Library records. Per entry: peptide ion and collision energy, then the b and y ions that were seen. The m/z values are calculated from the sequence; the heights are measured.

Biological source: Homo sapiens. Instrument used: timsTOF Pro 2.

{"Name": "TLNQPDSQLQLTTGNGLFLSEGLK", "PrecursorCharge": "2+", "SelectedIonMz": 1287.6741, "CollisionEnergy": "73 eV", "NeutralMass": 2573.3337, "mz": [317.218, 446.261, 457.241, 533.293, 554.293, 646.377, 669.320, 756.352, 793.445, 884.411, 906.529, 963.551, 997.495, 1077.594, 1125.553, 1134.615, 1235.663, 1238.638, 1336.711, 1339.685, 1449.795, 1577.853, 1611.797, 1690.937, 1818.996, 1906.028], "height": [96, 59, 88, 35, 94, 61, 55, 74, 91, 39, 29, 68, 52, 47, 73, 68, 73, 68, 61, 41, 100, 88, 21, 12, 21, 65], "ann": ["y3", "y4", "b4", "y5", "b5", "y6", "b6", "b7", "y7", "b8", "y8", "y9", "b9", "y10", "b10", "y11", "y12", "b11", "y13", "b12", "y14", "y15", "b15", "y16", "y17", "y18"]}

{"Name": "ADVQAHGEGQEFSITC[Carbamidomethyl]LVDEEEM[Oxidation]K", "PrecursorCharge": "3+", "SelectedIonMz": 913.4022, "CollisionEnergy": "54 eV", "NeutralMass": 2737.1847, "mz": [414.198, 433.194, 485.235, 622.294, 679.316, 681.276, 785.860, 796.303, 808.358, 865.380, 873.384, 895.371, 993.438, 1008.455, 1122.481, 1168.486, 1269.534, 1269.549, 1356.582, 1382.618, 1469.650, 1469.666, 1570.713, 1616.718, 1730.744], "height": [66, 69, 67, 79, 57, 100, 89, 18, 55, 47, 78, 45, 26, 62, 93, 70, 43, 28, 29, 22, 42, 8, 39, 30, 29], "ann": ["b4", "b9++", "b5", "b6", "b7", "y5", "b15++", "y6", "b8", "b9", "y14++", "y7", "b10", "y8", "b11", "y9", "y10", "b12", "b13", "y11", "y12", "b14", "b15", "y13", "b16"]}

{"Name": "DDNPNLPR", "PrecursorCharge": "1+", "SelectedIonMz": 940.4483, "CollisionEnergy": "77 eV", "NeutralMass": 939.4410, "mz": [231.061, 272.172, 345.104, 385.256, 442.157, 499.299, 556.200, 596.352, 669.284, 710.394, 825.421], "height": [100, 45, 83, 55, 55, 52, 64, 68, 47, 82, 63], "ann": ["b2", "y2", "b3", "y3", "b4", "y4", "b5", "y5", "b6", "y6", "y7"]}